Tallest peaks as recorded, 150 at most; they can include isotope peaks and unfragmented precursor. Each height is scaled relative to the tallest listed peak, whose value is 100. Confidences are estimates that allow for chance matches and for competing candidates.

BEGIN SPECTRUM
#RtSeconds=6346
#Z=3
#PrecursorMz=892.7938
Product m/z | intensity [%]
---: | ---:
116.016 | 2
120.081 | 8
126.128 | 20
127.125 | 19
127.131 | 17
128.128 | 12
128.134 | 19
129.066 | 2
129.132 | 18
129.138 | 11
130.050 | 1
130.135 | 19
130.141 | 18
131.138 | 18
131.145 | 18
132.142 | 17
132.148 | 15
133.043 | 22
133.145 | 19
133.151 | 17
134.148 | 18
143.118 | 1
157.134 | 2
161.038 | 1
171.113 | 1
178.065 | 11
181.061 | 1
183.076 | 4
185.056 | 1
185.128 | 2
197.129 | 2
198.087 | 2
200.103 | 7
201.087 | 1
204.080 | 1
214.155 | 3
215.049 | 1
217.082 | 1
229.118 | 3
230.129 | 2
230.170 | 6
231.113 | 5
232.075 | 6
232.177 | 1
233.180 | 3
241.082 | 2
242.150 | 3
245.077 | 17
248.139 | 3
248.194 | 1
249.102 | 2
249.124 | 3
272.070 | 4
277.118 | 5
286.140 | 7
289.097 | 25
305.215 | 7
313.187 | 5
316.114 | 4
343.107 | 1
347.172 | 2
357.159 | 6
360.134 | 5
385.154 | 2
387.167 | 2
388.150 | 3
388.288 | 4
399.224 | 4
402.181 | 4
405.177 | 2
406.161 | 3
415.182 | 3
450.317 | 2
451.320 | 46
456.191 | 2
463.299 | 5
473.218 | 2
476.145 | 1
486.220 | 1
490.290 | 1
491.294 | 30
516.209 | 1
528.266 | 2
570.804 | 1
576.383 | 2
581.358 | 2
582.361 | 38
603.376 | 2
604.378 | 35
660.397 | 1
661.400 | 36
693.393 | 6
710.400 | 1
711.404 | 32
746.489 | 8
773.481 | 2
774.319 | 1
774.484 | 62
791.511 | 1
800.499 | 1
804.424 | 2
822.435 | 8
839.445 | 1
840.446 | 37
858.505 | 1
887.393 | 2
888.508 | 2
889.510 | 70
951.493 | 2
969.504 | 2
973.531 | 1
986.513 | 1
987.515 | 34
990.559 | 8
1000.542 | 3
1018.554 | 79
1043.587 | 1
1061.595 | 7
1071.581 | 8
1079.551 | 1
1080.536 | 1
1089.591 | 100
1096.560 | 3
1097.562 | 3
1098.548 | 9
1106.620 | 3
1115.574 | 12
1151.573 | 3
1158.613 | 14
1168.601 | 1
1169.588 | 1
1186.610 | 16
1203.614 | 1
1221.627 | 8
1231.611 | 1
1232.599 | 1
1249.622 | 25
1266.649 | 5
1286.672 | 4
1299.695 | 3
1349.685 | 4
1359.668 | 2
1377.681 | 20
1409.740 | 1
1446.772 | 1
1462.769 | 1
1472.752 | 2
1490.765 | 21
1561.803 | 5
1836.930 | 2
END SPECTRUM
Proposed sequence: [TMTpro]-WLGLDEAC[Carbamidomethyl]QLAQFEEMK[TMTpro]
Reliability: 99%
Other candidates: none
Mods: a TMTpro tag on the N-terminus, carbamidomethylation on C8 and a TMTpro tag on K17
Mass error: +0.4 ppm
Bond coverage: 16 of 16
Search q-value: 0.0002
Species: Rattus norvegicus
Measured neutral mass: 2675.360 Da
Peak labels: y1 = 451.320, y2 = 582.361, y3 = 711.404, y4 = 840.446, y5 = 987.515, y6 = 1115.574, y7 = 1186.610, y8 = 1299.695, b1 = 491.294, b2 = 604.378, b3 = 661.400, b4 = 774.484, b5 = 889.510, b6 = 1018.554, b7 = 1089.591, b8 = 1249.622, b9 = 1377.681, b10 = 1490.765, b11 = 1561.803, b13 = 1836.930, y3-H2O = 693.393, y4-H2O = 822.435, y5-H2O = 969.504, y6-NH3 = 1098.548, y7-H2O = 1168.601, y7-NH3 = 1169.588, y9-H2O = 1409.740, b6-H2O = 1000.542, b7-H2O = 1071.581, b8-H2O = 1231.611, b9-H2O = 1359.668, b10-H2O = 1472.752, a1 = 463.299, a2 = 576.383, a4 = 746.489, a6 = 990.559, a7 = 1061.595, a8 = 1221.627, a9 = 1349.685, a10 = 1462.769, int(LG-CO) = 143.118, int(LA-CO) = 157.134, int(LG) = 171.113, int(EA-H2O) = 183.076, int(LA) = 185.128, int(AQ) = 200.103, int(EA) = 201.087, int(AC[Carbamidomethyl]-CO) = 204.080, int(QL-CO) = 214.155, int(DE-CO) = 217.082, int(LD) = 229.118, int(AC[Carbamidomethyl]) = 232.075, int(QL) = 242.150, int(DE) = 245.077, int(FE-CO) = 249.124, int(FE) = 277.118, int(GLD) = 286.140, int(C[Carbamidomethyl]Q) = 289.097, int(QLA) = 313.187, int(DEA) = 316.114, int(AQF) = 347.172, int(AC[Carbamidomethyl]Q) = 360.134, int(QFE-H2O) = 387.167, int(FEE-H2O) = 388.150, int(LGLD) = 399.224, int(C[Carbamidomethyl]QL) = 402.181, int(QFE) = 405.177, int(FEE) = 406.161, int(GLDE) = 415.182, int(AC[Carbamidomethyl]QL) = 473.218, int(DEAC[Carbamidomethyl]) = 476.145, imm(F) = 120.081, imm(C(cam)) = 133.043, tag ion = 305.215, reporter ion = 126.128, reporter ion = 127.125, reporter ion = 127.131, reporter ion = 128.128, reporter ion = 128.134, reporter ion = 129.132, reporter ion = 129.138, reporter ion = 130.135, reporter ion = 130.141, reporter ion = 131.138, reporter ion = 131.145, reporter ion = 132.142, reporter ion = 132.148, reporter ion = 133.145, reporter ion = 133.151, reporter ion = 134.148

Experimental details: Sample: Rattus norvegicus. The sample: material: hippocampus; time: young adult (8 weeks old at start); tmt mix: ethanol gavage and water gavage rats; fraction: 3. Peptides were produced with trypsin as the protease. The instrument was Q Exactive HF.